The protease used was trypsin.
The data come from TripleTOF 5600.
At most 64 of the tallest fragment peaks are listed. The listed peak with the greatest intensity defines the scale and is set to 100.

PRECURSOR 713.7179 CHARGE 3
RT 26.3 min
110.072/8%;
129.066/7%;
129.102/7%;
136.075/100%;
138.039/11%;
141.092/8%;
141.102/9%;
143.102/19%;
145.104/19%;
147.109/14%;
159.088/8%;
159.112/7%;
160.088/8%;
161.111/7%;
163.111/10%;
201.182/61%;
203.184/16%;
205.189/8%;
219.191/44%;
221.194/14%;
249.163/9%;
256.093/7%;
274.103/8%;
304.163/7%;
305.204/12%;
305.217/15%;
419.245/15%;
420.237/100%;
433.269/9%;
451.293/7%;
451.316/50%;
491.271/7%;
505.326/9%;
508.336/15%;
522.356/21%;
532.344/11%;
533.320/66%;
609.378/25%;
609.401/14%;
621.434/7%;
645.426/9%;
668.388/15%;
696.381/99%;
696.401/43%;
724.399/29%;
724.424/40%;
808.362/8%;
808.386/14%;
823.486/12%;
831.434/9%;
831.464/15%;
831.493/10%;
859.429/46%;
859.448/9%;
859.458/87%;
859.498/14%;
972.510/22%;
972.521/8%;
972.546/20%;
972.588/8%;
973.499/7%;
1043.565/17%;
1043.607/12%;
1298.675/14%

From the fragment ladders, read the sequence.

Charge 3+ and m/z 713.7179 put the neutral mass of the precursor at 2138.132 Da.

The y series is read from the C-terminus and starts from water plus a proton (19.018):
y1 451.316: +432.298 = K(+304.21)
y2 522.356: +71.040 = A
y3 609.378: +87.022 = S
y4 724.424: +115.046 = a gap consistent with D
y5 823.486: +99.062 = V
Remaining mass between the last y ion and MH+: 1315.65 = a gap, not read here

Series: b; read from: N-terminus; start: a proton (1.007):
b1 420.237: +419.230 = D with the terminal +304.21
b2 533.320: +113.083 = L/I
b3 696.381: +163.061 = Y
b4 859.448: +163.067 = Y
b5 972.546: +113.098 = L/I
b6 1043.565: +71.019 = A

Across the two ladders, b 1043.565 to the complement of y 823.486: 273.10 = possibly C(+57.02) + L/I, or S + W

So far the sequence reads [+304.2054]-DLYYLA(273.10 Da)V(115.046 Da)SAK[+304.2054], with masses in place of the unread parts. L stands for leucine or isoleucine, which have the same mass.

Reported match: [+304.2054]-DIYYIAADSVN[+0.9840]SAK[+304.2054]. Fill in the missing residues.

- ADS: calculated 273.096, observed 273.10
- N[+0.9840]: calculated 115.027, observed 115.046
Peptide mass: 2138.136 Da (calculated).

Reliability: high, 99%
Labelled peaks: {"136.075": "imm(Y)", "256.093": "int ADS-18", "274.103": "int ADS", "420.237": "b1", "451.316": "y1", "505.326": "a2", "522.356": "y2", "533.320": "b2", "609.378": "y3", "668.388": "a3", "696.381": "b3", "724.424": "y4", "823.486": "y5", "859.448": "b4", "972.546": "b5", "1043.565": "b6", "1298.675": "b9-18"}